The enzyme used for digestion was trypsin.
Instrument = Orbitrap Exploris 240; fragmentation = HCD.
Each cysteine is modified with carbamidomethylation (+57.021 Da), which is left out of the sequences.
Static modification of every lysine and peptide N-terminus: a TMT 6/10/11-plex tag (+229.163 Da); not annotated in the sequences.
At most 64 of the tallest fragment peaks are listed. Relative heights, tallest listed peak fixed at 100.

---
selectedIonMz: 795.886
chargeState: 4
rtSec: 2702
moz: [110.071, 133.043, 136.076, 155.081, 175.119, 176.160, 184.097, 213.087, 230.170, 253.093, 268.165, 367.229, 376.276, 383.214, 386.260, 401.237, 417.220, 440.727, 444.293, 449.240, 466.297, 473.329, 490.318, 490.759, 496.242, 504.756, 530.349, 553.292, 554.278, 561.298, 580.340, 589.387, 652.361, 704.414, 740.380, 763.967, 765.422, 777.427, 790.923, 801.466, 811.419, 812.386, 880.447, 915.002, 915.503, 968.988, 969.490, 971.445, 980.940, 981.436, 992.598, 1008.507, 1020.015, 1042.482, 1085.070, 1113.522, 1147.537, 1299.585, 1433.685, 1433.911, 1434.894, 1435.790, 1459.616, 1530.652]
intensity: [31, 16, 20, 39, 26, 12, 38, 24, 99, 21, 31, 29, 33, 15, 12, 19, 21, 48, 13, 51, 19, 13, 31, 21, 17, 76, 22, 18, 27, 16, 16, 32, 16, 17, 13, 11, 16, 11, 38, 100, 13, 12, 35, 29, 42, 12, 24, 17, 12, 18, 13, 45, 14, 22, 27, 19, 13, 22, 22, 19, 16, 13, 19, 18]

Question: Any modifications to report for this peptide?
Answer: No.

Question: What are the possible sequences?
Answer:
#1 HVNGQDQIVPGLYACGEAACASVHGANR - confident, 99%

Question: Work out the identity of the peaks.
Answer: 230.170 (whole tag); 504.756 (b(7)(2+)); 440.727 (b(6)(2+)); 1008.507 (b(7)); 880.447 (b(6)); 110.071 (immonium H); 268.165 (PGL internal); 367.229 (b(1)); 554.278 (y(5)); 175.119 (y(1)); 1299.585 (y(13)); 1042.482 (y(10)); 417.220 (y(4)); 136.076 (immonium Y); 1459.616 (y(14)); 1113.522 (y(11)); 466.297 (b(2)); 981.436 (y(19)(2+) M+1); 1530.652 (y(15)); 971.445 (y(9)); 496.242 (b(7)-17(2+)); 580.340 (b(3)); 561.298 (b(8)(2+)); 133.043 (immonium C(cam)); 765.422 (b(5)); 383.214 (b(5)(2+)); 740.380 (y(7)); 811.419 (y(8)); 980.940 (y(19)(2+))

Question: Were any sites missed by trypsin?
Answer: No missed cleavages.

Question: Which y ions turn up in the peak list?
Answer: y1, y4, y5, y7, y8, y9, y10, y11, y13, y14, y15 and y19.